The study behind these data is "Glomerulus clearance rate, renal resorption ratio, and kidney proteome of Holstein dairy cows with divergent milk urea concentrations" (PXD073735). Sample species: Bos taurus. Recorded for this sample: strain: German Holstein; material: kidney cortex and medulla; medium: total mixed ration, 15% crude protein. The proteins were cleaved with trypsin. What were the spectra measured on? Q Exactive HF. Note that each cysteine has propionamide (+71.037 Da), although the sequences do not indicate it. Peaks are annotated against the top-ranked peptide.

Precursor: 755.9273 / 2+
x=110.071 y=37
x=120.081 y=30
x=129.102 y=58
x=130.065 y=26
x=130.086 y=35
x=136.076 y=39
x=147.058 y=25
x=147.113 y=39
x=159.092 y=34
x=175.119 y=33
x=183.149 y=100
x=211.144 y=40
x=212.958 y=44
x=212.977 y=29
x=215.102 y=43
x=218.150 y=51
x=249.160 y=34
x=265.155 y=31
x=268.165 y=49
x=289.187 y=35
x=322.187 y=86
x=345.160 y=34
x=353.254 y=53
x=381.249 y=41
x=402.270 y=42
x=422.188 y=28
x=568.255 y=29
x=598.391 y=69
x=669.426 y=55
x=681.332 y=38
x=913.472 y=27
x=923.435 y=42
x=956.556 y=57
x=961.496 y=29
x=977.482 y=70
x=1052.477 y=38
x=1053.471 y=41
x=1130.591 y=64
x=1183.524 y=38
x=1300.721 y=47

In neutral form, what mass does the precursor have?
The expression (m/z − 1.00728) × 2 evaluates to 1509.840 Da.

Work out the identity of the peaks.
y1: 147.113
y2: 218.150
y3: 289.187
y4: 402.270
y6: 598.391
y7: 669.426
y9: 956.556
y10: 1130.591
y12: 1300.721
b2: 211.144
b3: 268.165
b4: 381.249
b8: 913.472
y1-18: 129.102
y1-17: 130.086
a2: 183.149
a4: 353.254
internal GLC: 345.160

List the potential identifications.
PIGLCCIAPVLAAK (firm)

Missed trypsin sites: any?
None present.

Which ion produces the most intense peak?
It is a2 at m/z 183.149: the first 2 residues (PI), charge 1+, minus CO.

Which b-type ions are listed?
b2, b3, b4 and b8.

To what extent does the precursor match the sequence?
We calculate m/z 755.9278, so the error is -0.7 ppm.